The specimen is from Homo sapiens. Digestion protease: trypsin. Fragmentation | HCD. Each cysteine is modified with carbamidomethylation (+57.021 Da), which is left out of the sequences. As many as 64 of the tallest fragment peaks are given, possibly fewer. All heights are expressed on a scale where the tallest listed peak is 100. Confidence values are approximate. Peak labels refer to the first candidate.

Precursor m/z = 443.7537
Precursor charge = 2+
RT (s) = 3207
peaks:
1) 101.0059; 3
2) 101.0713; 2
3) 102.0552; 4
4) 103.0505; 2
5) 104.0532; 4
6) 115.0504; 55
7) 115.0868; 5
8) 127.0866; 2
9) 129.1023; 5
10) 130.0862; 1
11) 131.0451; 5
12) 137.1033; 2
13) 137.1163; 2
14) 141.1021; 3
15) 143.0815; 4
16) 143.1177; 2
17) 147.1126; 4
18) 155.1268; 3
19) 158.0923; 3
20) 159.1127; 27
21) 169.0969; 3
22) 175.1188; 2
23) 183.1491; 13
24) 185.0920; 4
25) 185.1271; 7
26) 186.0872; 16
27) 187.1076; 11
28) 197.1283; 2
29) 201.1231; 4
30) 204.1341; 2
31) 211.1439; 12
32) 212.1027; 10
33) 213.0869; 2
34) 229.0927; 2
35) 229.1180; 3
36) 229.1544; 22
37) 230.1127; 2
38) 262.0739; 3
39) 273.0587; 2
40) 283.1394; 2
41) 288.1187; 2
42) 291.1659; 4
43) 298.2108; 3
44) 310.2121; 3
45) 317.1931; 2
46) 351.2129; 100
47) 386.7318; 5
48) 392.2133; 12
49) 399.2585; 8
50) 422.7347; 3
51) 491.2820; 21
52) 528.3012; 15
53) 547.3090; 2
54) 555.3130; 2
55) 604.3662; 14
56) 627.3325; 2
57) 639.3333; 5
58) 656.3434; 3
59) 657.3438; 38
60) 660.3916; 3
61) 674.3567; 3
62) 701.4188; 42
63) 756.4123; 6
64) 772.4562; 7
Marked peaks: y1 +K = 147.1126, y2 +G = 204.1341, y3 +S = 291.1659, y4 +T = 392.2133, y5 +V = 491.2820, y6 +L = 604.3662, y7 +P = 701.4188, y7(2+) = 351.2129, y8 +A = 772.4562, y8(2+) = 386.7318, b1 +(+43.01)-A = 115.0504, b2 +A = 186.0872, b3 +P = 283.1394, y1-H2O = 129.1023, y1-NH3 = 130.0862, y2-NH3 = 187.1076, a2 = 158.0923, internal AP-CO = 141.1021, internal AP = 169.0969, internal PL-CO = 183.1491, internal VT = 201.1231, internal PL = 211.1439, internal PLV = 310.2121, internal PLVTSG = 555.3130
What it could be:
#1 (+43.01)-AAPLVTSGK	99%
Modifications: carbamylation on the N-terminus
Precursor mass error: +1.0 ppm
Protein: Ubiquitin-associated protein 2 (UBAP2, Q5T6F2)
Residues: 784-792
Residues the ladder does not order: none